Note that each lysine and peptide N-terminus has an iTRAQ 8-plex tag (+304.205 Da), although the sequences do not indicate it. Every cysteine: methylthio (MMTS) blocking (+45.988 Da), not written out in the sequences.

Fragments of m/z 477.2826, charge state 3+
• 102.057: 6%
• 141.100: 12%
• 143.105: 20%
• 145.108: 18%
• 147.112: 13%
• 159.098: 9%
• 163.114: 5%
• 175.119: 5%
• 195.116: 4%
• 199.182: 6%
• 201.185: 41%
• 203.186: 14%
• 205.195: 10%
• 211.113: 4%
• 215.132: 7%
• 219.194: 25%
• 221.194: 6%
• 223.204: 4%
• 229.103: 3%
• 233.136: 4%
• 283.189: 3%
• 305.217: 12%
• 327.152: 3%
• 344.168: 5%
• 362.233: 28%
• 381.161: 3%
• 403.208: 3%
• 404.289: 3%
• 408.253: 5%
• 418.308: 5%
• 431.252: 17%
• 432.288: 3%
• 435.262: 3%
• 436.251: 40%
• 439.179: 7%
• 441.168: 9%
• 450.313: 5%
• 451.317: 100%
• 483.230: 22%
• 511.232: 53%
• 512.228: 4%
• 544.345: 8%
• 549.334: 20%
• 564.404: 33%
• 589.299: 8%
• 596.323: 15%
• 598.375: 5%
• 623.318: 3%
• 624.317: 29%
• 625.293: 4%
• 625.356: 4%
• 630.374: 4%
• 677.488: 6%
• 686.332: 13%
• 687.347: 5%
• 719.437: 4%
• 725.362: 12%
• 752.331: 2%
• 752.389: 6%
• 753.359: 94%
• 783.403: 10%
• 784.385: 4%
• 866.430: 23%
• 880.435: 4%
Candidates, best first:
#1 GCLELIK	99%
Calculated monoisotopic mass: 1428.8294 Da | Precursor error: -2.4 ppm | Explained intensity: 43% | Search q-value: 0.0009 | From protein: C-1-tetrahydrofolate synthase, cytoplasmic (MTHFD1, P11586) | Location: 151-157 | Precursor neutral mass: 1428.826 Da | Order not shown by the fragments: none
Identified fragments:
- y1, 451.317
- y2, 564.404
- y3, 677.488
- b1, 362.233
- b2, 511.232
- b3, 624.317
- b4, 753.359
- a3, 596.323
- a4, 725.362
- imm(E), 102.057

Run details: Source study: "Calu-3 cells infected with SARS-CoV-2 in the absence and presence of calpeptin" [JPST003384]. Sample origin: Homo sapiens. The sample: strain: Calu-3; material: cells. Proteins were proteolysed with trypsin. What were the spectra measured on? TripleTOF 5600.